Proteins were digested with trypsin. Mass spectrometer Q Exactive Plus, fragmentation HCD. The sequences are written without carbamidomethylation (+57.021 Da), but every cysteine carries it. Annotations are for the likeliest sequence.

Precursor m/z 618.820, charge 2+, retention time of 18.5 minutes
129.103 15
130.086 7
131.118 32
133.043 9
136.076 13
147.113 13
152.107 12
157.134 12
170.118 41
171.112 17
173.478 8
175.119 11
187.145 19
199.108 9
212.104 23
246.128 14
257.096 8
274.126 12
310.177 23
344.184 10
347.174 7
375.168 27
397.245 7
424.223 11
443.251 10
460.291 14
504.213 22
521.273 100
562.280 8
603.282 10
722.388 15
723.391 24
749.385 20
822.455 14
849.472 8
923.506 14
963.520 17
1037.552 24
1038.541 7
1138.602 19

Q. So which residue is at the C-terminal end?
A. Lysine (K).

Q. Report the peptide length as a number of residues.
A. 9 residues long.

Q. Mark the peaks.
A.
- 129.103: y1-H2O
- 130.086: y1-NH3
- 133.043: imm C(cam)
- 136.076: imm Y
- 147.113: y1
- 246.128: a2
- 274.126: b2
- 310.177: y2
- 375.168: int. PNY
- 424.223: y3
- 443.251: int. K(hib)EV
- 504.213: int. CK(hib)E
- 521.273: y4
- 562.280: y8^2
- 603.282: int. CK(hib)EV
- 749.385: y6
- 963.520: y7

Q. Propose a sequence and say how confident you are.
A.
  LCK(hib)EVPNYK | high

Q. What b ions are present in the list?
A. b2.